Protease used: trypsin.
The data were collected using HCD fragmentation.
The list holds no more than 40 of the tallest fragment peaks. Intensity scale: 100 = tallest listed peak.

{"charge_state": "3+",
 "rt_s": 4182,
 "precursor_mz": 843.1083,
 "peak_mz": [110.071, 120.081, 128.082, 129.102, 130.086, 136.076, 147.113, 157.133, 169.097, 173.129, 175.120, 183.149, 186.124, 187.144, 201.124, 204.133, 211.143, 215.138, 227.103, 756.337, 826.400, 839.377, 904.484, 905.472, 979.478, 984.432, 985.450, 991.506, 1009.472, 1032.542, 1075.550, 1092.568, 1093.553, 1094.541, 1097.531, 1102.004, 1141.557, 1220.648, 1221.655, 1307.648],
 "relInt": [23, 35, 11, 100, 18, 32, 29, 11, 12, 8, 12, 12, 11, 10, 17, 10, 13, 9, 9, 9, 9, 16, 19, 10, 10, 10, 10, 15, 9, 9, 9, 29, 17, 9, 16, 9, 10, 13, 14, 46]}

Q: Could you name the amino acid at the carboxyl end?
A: Lysine [K].

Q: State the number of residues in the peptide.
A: Residues: 21.

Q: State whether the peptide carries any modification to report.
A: No, there is none to report.

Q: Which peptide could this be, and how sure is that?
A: RIQTYLESTKPIIDLYEEMGK
Probability correct: 0.99

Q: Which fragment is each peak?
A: 147.11 (y1); 204.13 (y2); 756.34 (y6); 984.43 (y8); 1097.53 (y9); 1307.65 (y11); 904.48 (b7); 991.51 (b8); 1092.57 (b9); 1220.65 (b10); 1032.54 (b17 2+); 129.10 (y1-H2O); 130.09 (y1-NH3); 186.12 (y2-H2O); 1075.55 (b9-NH3); 136.08 (imm(Y)); 1221.66 (b10 M+1)

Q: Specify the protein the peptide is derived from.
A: UMP-CMP kinase (Cmpk1, Q9DBP5, Mus musculus), residues 151 to 171.

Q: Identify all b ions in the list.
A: b7, b8, b9, b10 and b17.

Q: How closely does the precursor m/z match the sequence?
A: The calculated m/z comes out at 843.1086, for an error of -0.4 ppm.